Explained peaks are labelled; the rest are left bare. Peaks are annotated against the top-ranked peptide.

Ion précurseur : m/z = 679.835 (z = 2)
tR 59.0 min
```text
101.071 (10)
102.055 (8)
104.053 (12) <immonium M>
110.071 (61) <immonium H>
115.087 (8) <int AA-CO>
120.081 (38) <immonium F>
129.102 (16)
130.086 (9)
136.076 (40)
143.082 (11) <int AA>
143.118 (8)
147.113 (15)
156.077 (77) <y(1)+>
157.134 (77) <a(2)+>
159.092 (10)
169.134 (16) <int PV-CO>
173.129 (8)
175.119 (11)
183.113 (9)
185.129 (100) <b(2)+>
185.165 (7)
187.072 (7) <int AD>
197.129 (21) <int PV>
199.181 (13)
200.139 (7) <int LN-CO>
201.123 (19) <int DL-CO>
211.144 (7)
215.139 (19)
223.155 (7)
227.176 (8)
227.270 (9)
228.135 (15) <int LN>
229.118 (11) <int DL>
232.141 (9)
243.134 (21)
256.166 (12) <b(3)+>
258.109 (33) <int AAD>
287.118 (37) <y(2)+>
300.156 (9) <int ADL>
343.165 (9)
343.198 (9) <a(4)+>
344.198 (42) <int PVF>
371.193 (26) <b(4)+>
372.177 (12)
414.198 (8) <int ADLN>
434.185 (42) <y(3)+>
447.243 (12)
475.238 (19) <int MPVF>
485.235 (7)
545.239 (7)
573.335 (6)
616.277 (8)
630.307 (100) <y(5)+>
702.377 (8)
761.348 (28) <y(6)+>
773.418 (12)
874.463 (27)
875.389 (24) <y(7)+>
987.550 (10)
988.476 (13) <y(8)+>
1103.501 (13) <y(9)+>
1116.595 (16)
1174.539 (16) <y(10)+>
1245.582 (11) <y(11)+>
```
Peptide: IAADLNMPVFMH
Confidence in the match: firm
Modified residues: none | Chemical formula: C61H95N15O16S2 | Calculated monoisotopic mass: 1357.6523 Da | Share of listed intensity explained: 71% | Backbone bonds with an ion: 10 of 11 | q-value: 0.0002 | Observed mass: 1357.655 Da | Specificity: one end was not made by the enzyme

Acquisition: Protease: trypsin. Acquired with HCD fragmentation.